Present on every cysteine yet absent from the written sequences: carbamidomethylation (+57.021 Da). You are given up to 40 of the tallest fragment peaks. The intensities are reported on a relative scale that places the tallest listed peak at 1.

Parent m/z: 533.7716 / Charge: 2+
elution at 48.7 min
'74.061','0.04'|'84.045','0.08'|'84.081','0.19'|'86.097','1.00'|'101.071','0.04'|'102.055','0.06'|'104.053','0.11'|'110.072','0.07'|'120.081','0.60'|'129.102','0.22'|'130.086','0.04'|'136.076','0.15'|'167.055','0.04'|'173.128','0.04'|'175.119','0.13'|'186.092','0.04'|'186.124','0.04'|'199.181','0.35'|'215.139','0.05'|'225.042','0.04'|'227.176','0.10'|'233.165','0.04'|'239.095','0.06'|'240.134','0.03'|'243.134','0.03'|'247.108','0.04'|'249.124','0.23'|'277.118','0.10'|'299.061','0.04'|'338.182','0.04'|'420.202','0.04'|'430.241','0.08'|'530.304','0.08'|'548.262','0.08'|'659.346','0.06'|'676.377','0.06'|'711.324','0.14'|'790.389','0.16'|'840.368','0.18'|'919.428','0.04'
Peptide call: LLEYQNMR
ID confidence: secure
Molecular formula: C46H75N13O14S
Error: +0.9 ppm
Matched intensity: 51%
Cleavages seen: 5 of 7
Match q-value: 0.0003
Annotated peaks: Imm-E-H2O = 84.045; Imm-L/I = 86.097; Imm-Q = 101.071; Imm-E = 102.055; Imm-M = 104.053; Imm-Y = 136.076; y1 = 175.119; a2 = 199.181; int LE-CO = 215.139; b2 = 227.176; int LE = 243.134; y3 = 420.202; y4 = 548.262; y5 = 711.324; y6 = 840.368

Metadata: Sample source (organism): Dicentrarchus labrax. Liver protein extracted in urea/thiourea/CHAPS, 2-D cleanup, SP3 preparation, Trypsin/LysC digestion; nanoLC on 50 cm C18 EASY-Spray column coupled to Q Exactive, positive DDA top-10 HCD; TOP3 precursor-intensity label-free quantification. The sample: material: liver; time: 85 days of feeding. The digest was prepared with trypsin. The mass spectrometer was Q Exactive.